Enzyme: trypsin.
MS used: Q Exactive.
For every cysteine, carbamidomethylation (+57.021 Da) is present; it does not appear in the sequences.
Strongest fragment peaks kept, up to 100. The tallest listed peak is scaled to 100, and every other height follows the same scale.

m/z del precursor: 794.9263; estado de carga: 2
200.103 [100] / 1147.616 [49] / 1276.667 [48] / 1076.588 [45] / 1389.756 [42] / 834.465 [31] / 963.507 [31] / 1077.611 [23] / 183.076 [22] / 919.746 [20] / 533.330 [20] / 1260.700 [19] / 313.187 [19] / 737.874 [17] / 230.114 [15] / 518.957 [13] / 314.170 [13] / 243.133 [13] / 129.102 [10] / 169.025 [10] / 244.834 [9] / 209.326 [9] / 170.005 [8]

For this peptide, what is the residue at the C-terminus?
The residue is lysine (K).

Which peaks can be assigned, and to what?
y5 = 533.330, y8 = 834.465, y9 = 963.507, y10 = 1076.588, y11 = 1147.616, y12 = 1276.667, y13 = 1389.756, b2 = 200.103, b3 = 313.187, y1-H2O = 129.102, b2-NH3 = 183.076, IE internal = 243.133, IEA internal = 314.170

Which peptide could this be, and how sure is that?
AQIEALESDVSTVVK (prob. 99%)

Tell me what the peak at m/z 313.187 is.
What appears at m/z 313.187 is b3, namely the first 3 residues (AQI), charge 1+.

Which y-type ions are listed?
y5, y8, y9, y10, y11, y12 and y13.

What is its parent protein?
AAA domain-containing protein (STM14_1428, A0A0F6B088, Salmonella typhimurium), residues 345 to 359.

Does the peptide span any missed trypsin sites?
Zero missed sites.